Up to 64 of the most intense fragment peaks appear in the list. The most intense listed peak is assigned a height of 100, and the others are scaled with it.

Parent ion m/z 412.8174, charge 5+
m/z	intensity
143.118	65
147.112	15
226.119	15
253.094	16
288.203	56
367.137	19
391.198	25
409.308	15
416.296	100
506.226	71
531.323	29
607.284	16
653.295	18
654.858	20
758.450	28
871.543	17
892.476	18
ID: KFDDFVANDHINLDLRK [confident]
Modifications: none
Calculated mass: 2059.0487 Da
Precursor mass error: +0.9 ppm
Intensity explained: 66%
Bond coverage: 9 of 16
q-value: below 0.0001
Protein: ABC transporter ATP-binding protein (IGS65_002670, A0AAX1K4I4)
Position in protein: 14-30
Organism: Streptococcus mutans
Neutral mass: 2059.051 Da
Ions assigned: 416.296 y3, 506.226 b4, 531.323 y4, 758.450 y6, 391.198 b3, 654.858 y11 2+, 367.137 internal NDH, 653.295 b5, 871.543 y7, 253.094 internal DH, 147.112 y1

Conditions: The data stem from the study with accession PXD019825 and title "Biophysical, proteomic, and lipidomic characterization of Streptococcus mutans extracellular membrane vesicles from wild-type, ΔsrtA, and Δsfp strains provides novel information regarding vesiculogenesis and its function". Sample species: Streptococcus mutans serotype C. Sample conditions: material: cytoplasmic membrane; medium: Terleckyj defined medium; genotype: srtA deletion. Proteolysis was carried out with trypsin. Spectrometer: Q Exactive HF.